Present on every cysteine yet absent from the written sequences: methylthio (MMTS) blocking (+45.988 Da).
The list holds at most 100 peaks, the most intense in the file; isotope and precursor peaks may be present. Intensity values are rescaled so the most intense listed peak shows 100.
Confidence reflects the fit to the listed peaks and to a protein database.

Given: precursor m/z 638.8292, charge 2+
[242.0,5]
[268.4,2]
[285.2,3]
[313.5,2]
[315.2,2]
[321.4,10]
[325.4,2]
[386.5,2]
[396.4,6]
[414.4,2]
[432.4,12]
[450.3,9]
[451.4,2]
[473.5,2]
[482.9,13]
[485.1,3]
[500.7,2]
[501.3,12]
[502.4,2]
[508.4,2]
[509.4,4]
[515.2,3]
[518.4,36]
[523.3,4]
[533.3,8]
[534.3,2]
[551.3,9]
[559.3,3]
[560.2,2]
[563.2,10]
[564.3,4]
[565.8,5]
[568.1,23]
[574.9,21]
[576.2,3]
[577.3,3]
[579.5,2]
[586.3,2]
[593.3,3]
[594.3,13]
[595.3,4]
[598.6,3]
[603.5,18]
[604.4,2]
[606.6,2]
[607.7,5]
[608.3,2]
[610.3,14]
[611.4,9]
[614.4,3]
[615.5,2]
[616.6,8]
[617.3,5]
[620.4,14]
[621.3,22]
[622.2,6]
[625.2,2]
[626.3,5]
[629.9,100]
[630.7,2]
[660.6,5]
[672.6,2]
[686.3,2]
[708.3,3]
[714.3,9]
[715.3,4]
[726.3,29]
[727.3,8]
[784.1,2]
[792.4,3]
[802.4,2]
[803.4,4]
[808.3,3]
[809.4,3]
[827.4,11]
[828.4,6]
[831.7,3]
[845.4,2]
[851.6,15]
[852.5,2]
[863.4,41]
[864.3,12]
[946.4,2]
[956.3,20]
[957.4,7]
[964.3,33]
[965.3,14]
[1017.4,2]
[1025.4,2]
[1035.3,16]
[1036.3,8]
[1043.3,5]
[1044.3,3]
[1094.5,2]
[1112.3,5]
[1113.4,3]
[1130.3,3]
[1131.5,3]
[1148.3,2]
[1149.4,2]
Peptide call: AGIATHYIESSK (high, 99%)
Chemical formula: C56H89N15O19
Monoisotopic mass: 1275.6459 Da
Matched intensity: 64%
Backbone bonds with an ion: 9 of 11
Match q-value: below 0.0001
Protein match: 3-hydroxyisobutyryl-CoA hydrolase, mitochondrial (BEMITA_LOCUS4375, A0A9P0F1M6)
Protein positions: 243-254
Organism: Bemisia tabaci
Residues whose order the peaks leave open: S10-K12
Peak assignments:
| m/z | ion |
|---|---|
| 242.0 | b3+ |
| 285.2 | a4+ |
| 432.4 | y7++ |
| 450.3 | y4+ |
| 451.4 | y4+ isotope |
| 482.9 | y8++ |
| 518.4 | y9++ |
| 523.3 | a6+ |
| 533.3 | b6-H2O+ |
| 534.3 | b6-H2O+ isotope |
| 551.3 | b6+ |
| 563.2 | y5+ |
| 564.3 | y5+ isotope |
| 574.9 | y10++ |
| 594.3 | y11-H2O++ |
| 603.5 | y11++ |
| 629.9 | prec-H2O++ |
| 708.3 | y6-H2O+ |
| 714.3 | b7+ |
| 715.3 | b7+ isotope |
| 726.3 | y6+ |
| 727.3 | y6+ isotope |
| 809.4 | b8-H2O+ |
| 827.4 | b8+ |
| 828.4 | b8+ isotope |
| 845.4 | y7-H2O+ |
| 863.4 | y7+ |
| 864.3 | y7+ isotope |
| 946.4 | y8-H2O+ |
| 956.3 | b9+ |
| 957.4 | b9+ isotope |
| 964.3 | y8+ |
| 965.3 | y8+ isotope |
| 1017.4 | y9-H2O+ |
| 1025.4 | b10-H2O+ |
| 1035.3 | y9+ |
| 1036.3 | y9+ isotope |

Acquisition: The biological material was derived from Bemisia tabaci. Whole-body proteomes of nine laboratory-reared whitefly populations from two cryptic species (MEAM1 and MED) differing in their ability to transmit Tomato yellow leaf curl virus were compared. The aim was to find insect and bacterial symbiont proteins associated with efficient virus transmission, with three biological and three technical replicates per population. Conditions of this sample: material: whole adult insects; medium: cotton seedlings. Proteins were digested with trypsin. Run on LTQ Orbitrap Velos. Fragment tolerance: 0.5 m/z.